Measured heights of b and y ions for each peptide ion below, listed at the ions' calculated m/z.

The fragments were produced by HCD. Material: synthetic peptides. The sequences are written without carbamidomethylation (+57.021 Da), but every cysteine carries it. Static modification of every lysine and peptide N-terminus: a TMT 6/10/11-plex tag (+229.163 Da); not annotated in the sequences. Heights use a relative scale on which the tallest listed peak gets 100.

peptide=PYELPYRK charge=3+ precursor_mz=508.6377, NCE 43
266.692	3	y2^2
327.223	3	b1
376.276	60	y1
396.750	15	y4^2
453.292	45	y5^2
490.286	43	b2
517.813	3	y6^2
532.377	1	y2
574.819	3	b7^2
599.345	7	y7^2
619.329	100	b3
695.440	1	y3
732.413	26	b4
792.493	12	y4
905.577	3	y5
992.529	4	b6
1034.620	3	y6
1197.683	4	y7

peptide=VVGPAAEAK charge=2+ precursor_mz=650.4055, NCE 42
329.239	95	b1
376.276	100	y1
428.307	38	b2
447.313	48	y2
485.328	19	b3
576.355	13	y3
647.393	18	y4
653.418	10	b5
724.456	12	b6
815.482	14	y6
853.498	12	b7
872.504	43	y7
971.572	24	y8

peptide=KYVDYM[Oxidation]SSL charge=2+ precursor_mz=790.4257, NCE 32
132.102	2	y1
219.134	6	y2
306.166	3	y3
453.201	2	y4
482.797	100	b4^2
564.329	36	b5^2
587.428	7	b1
616.265	1	y5
637.846	35	b6^2
681.362	23	b7^2
724.878	17	b8^2
750.491	4	b2
849.560	4	b3
964.587	11	b4
1127.650	5	b5
1274.686	1	b6
1361.718	3	b7

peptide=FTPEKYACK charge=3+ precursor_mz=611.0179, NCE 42
376.276	42	y1
377.239	100	b1
478.286	66	b2
531.323	14	b5^2
536.306	43	y2
564.336	19	y5^2
607.344	50	y3
612.855	13	b6^2
628.857	5	y6^2
648.374	7	b7^2
677.384	76	y7^2
704.382	20	b4
727.908	20	y8^2
770.407	44	y4

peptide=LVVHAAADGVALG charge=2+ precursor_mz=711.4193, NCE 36
189.123	2	y2
343.254	4	b1
410.766	43	b6^2
442.323	7	b2
446.284	18	b7^2
503.798	37	b8^2
532.309	100	b9^2
541.391	19	b3
581.843	15	b10^2
617.361	10	b11^2
678.450	10	b4
749.487	6	b5
820.524	3	b6
891.561	2	b7
1006.588	2	b8
1063.610	2	b9

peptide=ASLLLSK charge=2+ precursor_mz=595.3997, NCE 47
301.207	58	b1
376.276	32	y1
388.239	100	b2
445.300	3	y6^2
463.308	38	y2
501.323	72	b3
576.392	20	y3
614.407	41	b4
689.476	10	y4
727.492	9	b5
802.560	2	y5
814.524	2	b6
889.592	3	y6

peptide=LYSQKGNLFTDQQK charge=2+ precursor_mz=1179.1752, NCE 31
343.254	30	b1
376.276	50	y1
504.334	15	y2
593.350	15	b3
632.393	100	y3
721.408	10	b4
747.420	20	y4
818.975	10	y10^2
848.468	20	y5
863.482	20	b11^2
926.520	10	y12^2
995.536	15	y6
1008.052	40	y13^2
1078.666	25	b5
1108.620	15	y7
1222.663	10	y8
1279.684	30	y9
1509.883	15	b9
1725.958	40	b11

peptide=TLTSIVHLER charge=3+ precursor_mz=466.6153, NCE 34
175.119	28	y1
277.656	67	y4^2
304.162	15	y2
327.190	14	y5^2
331.218	8	b1
383.732	2	y6^2
417.246	65	y3
427.248	1	y7^2
444.302	15	b2
491.300	6	b7^2
545.350	17	b3
547.842	1	b8^2
554.305	100	y4
632.382	80	b4
653.373	37	y5
745.466	51	b5
766.457	3	y6
844.534	25	b6
853.489	4	y7

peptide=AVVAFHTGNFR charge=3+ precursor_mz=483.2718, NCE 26
175.119	5	y1
301.207	3	b1
322.187	1	y2
366.183	49	y6^2
400.276	12	b2
427.758	33	b6^2
436.230	2	y3
439.717	8	y7^2
475.236	3	y8^2
478.282	21	b7^2
493.252	42	y4
499.344	25	b3
506.793	1	b8^2
524.770	1	y9^2
563.814	5	b9^2
570.381	73	b4
574.304	1	y10^2
594.299	100	y5
637.348	5	b10^2
717.450	81	b5
731.358	28	y6
878.427	5	y7
949.464	3	y8

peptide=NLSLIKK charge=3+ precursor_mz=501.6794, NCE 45
344.213	99	b1
367.270	7	y2^2
376.276	100	y1
423.812	10	y3^2
457.297	42	b2
480.355	9	y4^2
523.871	13	y5^2
544.329	100	b3
564.381	6	b6^2
580.413	17	y6^2
657.413	65	b4
733.534	12	y2
770.497	34	b5
959.702	6	y4
1046.734	7	y5